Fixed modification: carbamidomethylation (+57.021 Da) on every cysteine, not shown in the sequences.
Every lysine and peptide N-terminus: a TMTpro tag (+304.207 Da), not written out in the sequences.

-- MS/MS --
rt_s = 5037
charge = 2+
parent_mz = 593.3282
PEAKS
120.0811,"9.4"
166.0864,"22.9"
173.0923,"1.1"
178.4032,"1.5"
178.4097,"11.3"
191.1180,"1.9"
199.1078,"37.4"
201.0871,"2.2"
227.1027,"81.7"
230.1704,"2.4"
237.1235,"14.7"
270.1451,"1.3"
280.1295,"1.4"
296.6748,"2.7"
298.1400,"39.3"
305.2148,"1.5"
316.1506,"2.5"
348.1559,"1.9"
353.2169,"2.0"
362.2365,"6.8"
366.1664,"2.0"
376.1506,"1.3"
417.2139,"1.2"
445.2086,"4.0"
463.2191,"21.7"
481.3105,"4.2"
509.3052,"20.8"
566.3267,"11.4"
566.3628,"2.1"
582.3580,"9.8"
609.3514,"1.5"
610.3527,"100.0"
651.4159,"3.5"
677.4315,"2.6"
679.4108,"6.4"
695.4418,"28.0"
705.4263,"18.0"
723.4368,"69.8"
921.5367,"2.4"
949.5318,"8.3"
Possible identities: {"GFTIPEAF": 0.99}
Mods: only the fixed ones | Formula: C51[13C]7H85N9[15N]2O15 | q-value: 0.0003 | From protein: Chloride intracellular channel protein 1 (CLIC1, O00299) | Protein positions: 196-203 | Peptide ends: one end was not made by the enzyme | Order taken from the database: none
Ions assigned: 120.0811 -> F immonium, 166.0864 -> y1, 173.0923 -> int. EA-CO, 199.1078 -> int. PE-CO, 201.0871 -> int. EA, 227.1027 -> int. PE, 237.1235 -> y2, 280.1295 -> int. PEA-H2O, 298.1400 -> int. PEA, 305.2148 -> intact tag, 348.1559 -> y3-H2O, 362.2365 -> b1, 366.1664 -> y3, 445.2086 -> y4-H2O, 463.2191 -> y4, 481.3105 -> a2, 509.3052 -> b2, 582.3580 -> a3, 610.3527 -> b3, 695.4418 -> a4, 705.4263 -> b4-H2O, 723.4368 -> b4, 921.5367 -> a6, 949.5318 -> b6

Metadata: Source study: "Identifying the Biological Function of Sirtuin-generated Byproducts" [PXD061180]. In terms of species, the sample is from Homo sapiens. Recorded for this sample: strain: HCT116; material: cell lysate; extract: soluble fraction after 48-58 °C heat gradient; multiplexed treatments: water control, O-acetyl-ADP-ribose, ADP-ribose, nicotinamide, NAD, AMP (1 mM each). The protein sample was treated with trypsin for digestion. Tandem mass spectra were obtained on Orbitrap Fusion Lumos by means of HCD fragmentation.